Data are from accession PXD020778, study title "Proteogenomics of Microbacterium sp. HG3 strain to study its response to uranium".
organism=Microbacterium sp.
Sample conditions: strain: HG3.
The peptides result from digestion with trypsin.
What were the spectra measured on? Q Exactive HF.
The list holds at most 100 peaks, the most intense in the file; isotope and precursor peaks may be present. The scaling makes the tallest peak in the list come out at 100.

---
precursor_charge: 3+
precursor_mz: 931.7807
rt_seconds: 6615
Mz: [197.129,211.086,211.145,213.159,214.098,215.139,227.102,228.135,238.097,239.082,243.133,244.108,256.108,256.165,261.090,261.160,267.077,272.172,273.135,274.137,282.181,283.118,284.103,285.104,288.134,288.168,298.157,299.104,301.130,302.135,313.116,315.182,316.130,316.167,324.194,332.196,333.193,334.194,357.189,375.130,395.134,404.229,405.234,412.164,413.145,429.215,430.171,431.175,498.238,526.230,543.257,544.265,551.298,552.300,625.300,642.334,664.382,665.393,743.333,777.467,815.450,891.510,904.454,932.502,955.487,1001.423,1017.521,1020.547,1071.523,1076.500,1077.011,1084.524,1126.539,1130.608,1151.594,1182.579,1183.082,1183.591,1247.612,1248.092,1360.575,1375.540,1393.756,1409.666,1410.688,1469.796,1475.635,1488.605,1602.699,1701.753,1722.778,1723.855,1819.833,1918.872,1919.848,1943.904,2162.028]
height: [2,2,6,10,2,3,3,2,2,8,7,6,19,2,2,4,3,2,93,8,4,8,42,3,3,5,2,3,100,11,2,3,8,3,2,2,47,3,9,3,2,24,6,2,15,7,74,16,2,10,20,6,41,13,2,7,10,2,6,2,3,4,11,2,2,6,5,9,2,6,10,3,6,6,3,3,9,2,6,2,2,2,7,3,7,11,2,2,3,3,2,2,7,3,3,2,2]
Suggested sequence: NWELVSGERPTDEEMENLIFAWK, probability 99%
Mods: none | Error: +3.1 ppm | Matched intensity: 74% | Backbone bonds with an ion: 14 of 22 | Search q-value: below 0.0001 | Order not fixed by the main ion series: N1-W2, S6-R9, P10-D12, W22-K23
Fragment annotation:
  213.16 int(LV)
  215.14 int(EL-CO)
  228.14 int(NL)
  243.13 int(EL)
  261.09 int(EM)
  261.16 int(IF)
  273.14 a2
  274.14 a2 isotope
  283.12 b2-H2O
  284.10 b2-NH3
  285.10 b2-NH3 isotope
  288.13 int(WE-CO)
  301.13 b2
  302.14 b2 isotope
  315.18 y2-H2O
  316.13 int(WE)
  316.17 y2-NH3
  332.20 int(IFA)
  333.19 y2
  334.19 y2 isotope
  404.23 y3
  405.23 y3 isotope
  412.16 b3-H2O
  413.15 b3-NH3
  429.22 int(WEL)
  430.17 b3
  431.18 b3 isotope
  526.23 b4-NH3
  543.26 b4
  544.27 b4 isotope
  551.30 y4
  552.30 y4 isotope
  625.30 b5-NH3
  664.38 y5
  777.47 y6
  891.51 y7
  1020.55 y8
  1071.52 b9
  1076.50 y18(2+)
  1077.01 y18(2+) isotope
  1151.59 y9
  1182.58 y20(2+)
  1409.67 y11